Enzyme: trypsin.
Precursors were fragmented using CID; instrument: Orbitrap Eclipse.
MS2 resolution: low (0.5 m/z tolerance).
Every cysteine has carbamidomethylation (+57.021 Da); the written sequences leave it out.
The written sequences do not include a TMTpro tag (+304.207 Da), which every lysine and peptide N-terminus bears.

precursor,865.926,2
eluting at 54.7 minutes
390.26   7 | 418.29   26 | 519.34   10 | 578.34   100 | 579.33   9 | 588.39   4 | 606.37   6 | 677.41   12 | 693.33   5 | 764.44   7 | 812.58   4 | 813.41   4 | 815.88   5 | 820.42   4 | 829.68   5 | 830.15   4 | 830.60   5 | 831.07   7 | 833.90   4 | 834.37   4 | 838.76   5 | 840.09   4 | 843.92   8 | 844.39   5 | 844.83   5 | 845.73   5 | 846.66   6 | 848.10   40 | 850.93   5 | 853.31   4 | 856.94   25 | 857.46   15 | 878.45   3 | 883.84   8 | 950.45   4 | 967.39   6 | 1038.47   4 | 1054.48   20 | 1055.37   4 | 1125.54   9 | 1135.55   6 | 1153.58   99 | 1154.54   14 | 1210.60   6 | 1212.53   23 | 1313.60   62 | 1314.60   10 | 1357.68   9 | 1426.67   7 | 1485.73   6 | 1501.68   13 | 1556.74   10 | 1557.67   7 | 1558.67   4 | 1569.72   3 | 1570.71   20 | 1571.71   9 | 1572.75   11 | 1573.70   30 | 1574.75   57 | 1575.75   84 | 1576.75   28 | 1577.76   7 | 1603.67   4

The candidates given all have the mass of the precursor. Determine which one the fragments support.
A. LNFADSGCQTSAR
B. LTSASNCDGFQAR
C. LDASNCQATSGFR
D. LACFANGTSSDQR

B, namely LTSASNCDGFQAR.

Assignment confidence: 99%
Fragment annotation: y5 = 578.34; b8 = 1153.58; y12 = 1313.60; b1 = 418.29; prec-H2O²⁺ = 856.94; y11 = 1212.53; y9 = 1054.48; b8 iso1 = 1154.54; b4 = 677.41; b12 = 1556.74; y12 iso1 = 1314.60; b2 = 519.34; y10 = 1125.54; y5 iso1 = 579.33; b10 = 1357.68; a1 = 390.26; b12 iso1 = 1557.67; b5 = 764.44; b9 = 1210.60; y8 = 967.39; b11 = 1485.73; b3 = 606.37; b8-H2O = 1135.55; y6 = 693.33; y7 = 853.31; b3-H2O = 588.39; y9 iso1 = 1055.37; y8-NH3 = 950.45; b7 = 1038.47; b6 = 878.45